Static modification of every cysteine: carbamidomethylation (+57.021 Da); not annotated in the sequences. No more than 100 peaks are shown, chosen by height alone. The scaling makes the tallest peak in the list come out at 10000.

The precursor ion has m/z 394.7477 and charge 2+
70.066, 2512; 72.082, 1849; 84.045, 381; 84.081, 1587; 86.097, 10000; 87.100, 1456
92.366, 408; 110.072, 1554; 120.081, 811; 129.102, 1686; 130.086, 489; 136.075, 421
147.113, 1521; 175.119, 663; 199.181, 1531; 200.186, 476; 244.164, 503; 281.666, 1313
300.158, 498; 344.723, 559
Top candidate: KTITTPK (0.85)
Modifications: none; Chemical formula: C35H65N9O11; Monoisotopic mass: 787.4804 Da; Share of listed intensity explained: 67%; Backbone bonds with an ion: 2 of 6; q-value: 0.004
Peak annotations: 147.113 y(1) +K; 244.164 y(2) +P; 129.102 y(1)-H2O; 130.086 y(1)-NH3; 300.158 TTP internal; 70.066 P immonium; 84.081 K-NH3 immonium; 86.097 L/I immonium; 87.100 L/I immonium M+1

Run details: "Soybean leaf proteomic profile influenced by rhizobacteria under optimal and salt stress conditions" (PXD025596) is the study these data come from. The sample originates from Glycine max. The proteins were cleaved with trypsin. Spectra were acquired on Q Exactive HF.